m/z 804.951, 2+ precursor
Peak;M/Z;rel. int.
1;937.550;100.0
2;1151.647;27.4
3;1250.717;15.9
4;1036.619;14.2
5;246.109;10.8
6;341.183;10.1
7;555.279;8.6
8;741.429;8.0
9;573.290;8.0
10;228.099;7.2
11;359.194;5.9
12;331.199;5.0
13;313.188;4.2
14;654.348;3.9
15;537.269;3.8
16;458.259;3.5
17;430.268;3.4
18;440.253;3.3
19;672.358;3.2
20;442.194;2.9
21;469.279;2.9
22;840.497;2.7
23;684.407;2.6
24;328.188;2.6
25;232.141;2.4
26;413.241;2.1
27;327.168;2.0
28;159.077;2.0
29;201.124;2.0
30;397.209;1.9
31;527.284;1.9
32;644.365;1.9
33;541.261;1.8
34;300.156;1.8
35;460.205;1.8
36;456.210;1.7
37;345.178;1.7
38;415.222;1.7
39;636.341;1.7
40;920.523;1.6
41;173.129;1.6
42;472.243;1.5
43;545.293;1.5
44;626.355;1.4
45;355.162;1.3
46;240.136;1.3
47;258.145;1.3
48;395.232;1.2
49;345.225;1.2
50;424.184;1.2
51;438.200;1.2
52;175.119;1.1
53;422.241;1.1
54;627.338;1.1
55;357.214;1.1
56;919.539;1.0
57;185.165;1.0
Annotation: 175.119 is y1+ +R | 232.141 is y2+ +G | 345.225 is y3+ +L | 684.407 is y6+ +PEL | 741.429 is y7+ +G | 840.497 is y8+ +V | 937.550 is y9+ +P | 469.279 is y9++ | 1036.619 is y10+ +V | 1151.647 is y11+ +D | 1250.717 is y12+ +V | 159.077 is b2+ +TG | 246.109 is b3+ +S | 359.194 is b4+ +I | 458.259 is b5+ +V | 573.290 is b6+ +D | 672.358 is b7+ +V | 919.539 is y9-H2O+ | 920.523 is y9-NH3+ | 228.099 is b3-H2O+ | 341.183 is b4-H2O+ | 440.253 is b5-H2O+ | 555.279 is b6-H2O+ | 654.348 is b7-H2O+ | 331.199 is a4+ | 430.268 is a5+ | 545.293 is a6+ | 644.365 is a7+ | 173.129 is int(SI-CO) | 201.124 is int(SI) | 240.136 is int(GSI-H2O) | 258.145 is int(GSI) | 328.188 is int(IVD) | 357.214 is int(GSIV) | 397.209 is int(GPEL) | 413.241 is int(ELLG) | 415.222 is int(SIVD)
First choice: TGSIVDVPVGPELLGR (secure)
Chemical formula: C71H121N19O23
Monoisotopic mass: 1607.8883 Da
Matched intensity: 88%
Cleavages seen: 12 of 15
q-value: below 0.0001
Measured neutral mass: 1607.887 Da
Order taken from the database: T1-G2, P11-L13

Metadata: The peptides come from proteins digested with trypsin. Instrument for these spectra: Q Exactive.